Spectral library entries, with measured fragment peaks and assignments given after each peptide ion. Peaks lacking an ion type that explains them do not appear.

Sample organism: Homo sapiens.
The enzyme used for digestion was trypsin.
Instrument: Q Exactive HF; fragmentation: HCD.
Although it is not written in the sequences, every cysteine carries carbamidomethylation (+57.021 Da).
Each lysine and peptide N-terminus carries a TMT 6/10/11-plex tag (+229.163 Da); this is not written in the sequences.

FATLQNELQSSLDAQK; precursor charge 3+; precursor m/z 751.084
120.081	318	imm. F
173.128	83	SL-CO internal
198.087	112	QS-H2O internal
201.123	71	SL internal
216.098	141	QS internal
226.082	282	NE-H2O internal
230.170	999	cleaved tag
242.150	125	LQ internal
243.109	84	QN internal
244.093	246	NE internal
376.276	879	y1
377.239	214	b1
448.275	314	b2
487.308	143	y2-NH3
504.334	490	y2
521.328	80	a3
531.313	270	b3-H2O
549.323	878	b3
575.372	594	y3
634.412	125	a4
644.397	151	b4-H2O
662.407	707	b4
690.398	549	y4
762.470	78	a5
790.466	739	b5
803.482	147	y5
890.514	110	y6
904.509	332	b6
977.546	196	y7
1005.556	143	a7
1033.551	482	b7
1146.637	111	b8
Reliability: near certain, 99%

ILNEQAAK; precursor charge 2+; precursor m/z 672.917
230.170	999	cleaved tag
315.259	237	a1
343.254	286	b1
376.276	219	y1
428.343	26	a2
447.313	140	y2
456.338	108	b2
518.350	110	y3
542.387	22	a3
570.382	94	b3
629.382	48	y4-NH3
646.408	68	y4
664.403	30	parent-NH3 2+
699.424	75	b4
757.441	24	y5-H2O
775.452	48	y5
799.487	41	a5
827.482	97	b5
889.495	60	y6
898.520	75	b6
969.557	53	b7
985.548	26	y7-NH3
1002.578	102	y7
Reliability: near certain, 99%

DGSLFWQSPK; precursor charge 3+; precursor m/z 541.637
120.081	367	imm. F
159.092	999	imm. W
230.170	269	cleaved tag
237.168	130	y2 2+
315.145	23	WQ internal
345.197	84	b1
376.276	417	y1
402.219	50	b2
461.256	137	a3
471.240	63	b3-H2O
473.329	566	y2
489.251	521	b3
560.361	189	y3
574.340	317	a4
584.325	56	b4-H2O
602.335	563	b4
671.392	89	y4-NH3
688.419	31	y4
721.408	220	a5
749.403	396	b5
907.490	28	a6
935.484	23	b6
Reliability: near certain, 99%

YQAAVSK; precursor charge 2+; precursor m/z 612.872
136.076	30	imm. Y
200.103	32	QA internal
230.170	999	cleaved tag
271.140	42	QAA internal
365.239	213	a1
370.208	12	QAAV internal
376.276	180	y1
393.234	295	b1
445.298	21	y2-H2O
463.308	393	y2
493.297	94	a2
521.292	366	b2
562.377	169	y3
564.335	102	a3
592.329	265	b3
604.359	11	parent-NH3 2+
615.403	15	y4-H2O
633.413	188	y4
635.371	68	a4
663.366	393	b4
704.450	196	y5
734.439	59	a5
762.434	215	b5
814.499	28	y6-H2O
815.482	62	y6-NH3
821.468	12	a6
832.508	114	y6
849.466	67	b6
Reliability: near certain, 99%

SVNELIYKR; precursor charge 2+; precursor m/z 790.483
112.087	57	imm. R-NH3
136.076	54	imm. Y
175.119	290	y1
230.170	999	cleaved tag
244.093	36	NE internal
289.207	110	a1
317.202	309	b1
388.276	139	a2
416.270	99	b2
461.308	41	y5 2+
515.349	60	y2-NH3
521.328	38	YK internal
530.313	107	b3
532.376	36	y2
631.362	142	a4
659.357	384	b4
678.414	107	y3-NH3
695.441	90	y3
703.427	53	b8 2+
744.446	45	a5
772.440	307	b5
781.476	38	parent-H2O 2+
781.969	226	parent-NH3 2+
808.523	62	y4
885.524	249	b6
904.580	67	y5-NH3
921.608	145	y5
1048.588	88	b7
1050.653	56	y6
1147.669	53	y7-NH3
1164.693	113	y7
1263.766	104	y8
Reliability: near certain, 99%

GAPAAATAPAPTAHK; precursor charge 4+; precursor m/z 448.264
110.072	374	imm. H
141.102	265	AP-CO internal
145.097	104	AT-CO internal
155.082	198	AT-H2O internal
169.097	218	AP internal
171.113	101	PT-CO internal
173.092	58	AT internal
181.097	162	PT-H2O internal
199.108	78	PT internal
209.103	62	AH internal
230.170	615	cleaved tag
252.134	138	TAP-H2O internal
257.171	378	y2 2+
270.145	72	TAP internal
287.192	122	b1
292.689	195	y3 2+
330.234	224	a2
334.208	61	y4-H2O 2+
343.213	141	y4 2+
358.229	772	b2
376.276	630	y1
382.735	55	y5-H2O 2+
391.740	473	y5 2+
427.259	86	y6 2+
455.281	119	b3
475.785	56	y7 2+
498.324	271	a4
513.335	498	y2
526.319	999	b4
569.361	189	a5
584.372	247	y3
597.356	665	b5
668.393	145	b6
685.420	151	y4
751.430	69	b7-H2O
782.472	199	y5
853.510	46	y6
Reliability: near certain, 99%